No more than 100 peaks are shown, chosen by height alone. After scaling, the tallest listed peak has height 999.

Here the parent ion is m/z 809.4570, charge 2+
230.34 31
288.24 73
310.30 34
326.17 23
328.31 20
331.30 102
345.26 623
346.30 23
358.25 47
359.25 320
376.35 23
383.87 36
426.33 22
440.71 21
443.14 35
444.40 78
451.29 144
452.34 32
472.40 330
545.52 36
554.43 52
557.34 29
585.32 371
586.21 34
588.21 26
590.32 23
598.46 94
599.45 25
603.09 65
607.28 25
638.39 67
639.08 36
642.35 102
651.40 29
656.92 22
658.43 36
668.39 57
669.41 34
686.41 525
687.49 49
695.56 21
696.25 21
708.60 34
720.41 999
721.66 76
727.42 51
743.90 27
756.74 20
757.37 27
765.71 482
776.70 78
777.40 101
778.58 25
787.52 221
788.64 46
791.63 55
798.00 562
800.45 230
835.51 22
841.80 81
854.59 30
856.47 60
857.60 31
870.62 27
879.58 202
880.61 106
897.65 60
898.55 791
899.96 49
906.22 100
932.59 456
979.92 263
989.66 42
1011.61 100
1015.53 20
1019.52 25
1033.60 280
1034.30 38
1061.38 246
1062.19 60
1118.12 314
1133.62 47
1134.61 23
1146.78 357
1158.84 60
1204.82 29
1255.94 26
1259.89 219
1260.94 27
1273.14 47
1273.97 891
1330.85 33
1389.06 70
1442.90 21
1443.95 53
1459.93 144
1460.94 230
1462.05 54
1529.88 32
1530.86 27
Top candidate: [TMT6plex]-EILTPDLFDGLR [99%]
Modified residues: a TMT 6/10/11-plex tag on the N-terminus
Calculated mass: 1616.8977 Da
Mass error: +1.1 ppm
Cleavages seen: 11 of 11
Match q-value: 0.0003
Precursor neutral mass: 1616.899 Da
Order not shown by the fragments: none
Fragment ions: 288.24 is y(2), 328.31 is y(3)-NH3, 331.30 is a(1), 345.26 is y(3), 359.25 is b(1), 444.40 is a(2), 472.40 is b(2), 557.34 is a(3), 585.32 is b(3), 586.21 is b(3) M+1, 590.32 is y(5)-NH3, 607.28 is y(5), 658.43 is a(4), 668.39 is b(4)-H2O, 686.41 is b(4), 687.49 is b(4) M+1, 720.41 is y(6), 765.71 is b(5)-H2O, 800.45 is p-H2O++, 835.51 is y(7), 898.55 is b(6), 932.59 is y(8), 1011.61 is b(7), 1015.53 is y(9)-H2O, 1033.60 is y(9), 1146.78 is y(10), 1158.84 is b(8), 1259.89 is y(11), 1260.94 is y(11) M+1, 1273.97 is b(9), 1330.85 is b(10), 1443.95 is b(11)

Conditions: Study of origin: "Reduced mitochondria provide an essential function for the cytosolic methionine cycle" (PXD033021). The material is from Paratrimastix pyriformis. Conditions of this sample: material: cells; tmt channels: differential centrifugation subcellular fractions (LOPIT). Digest: trypsin. Instrument and fragmentation method: Orbitrap Fusion, CID. Fragment masses are of low resolution, good to about 0.5 m/z.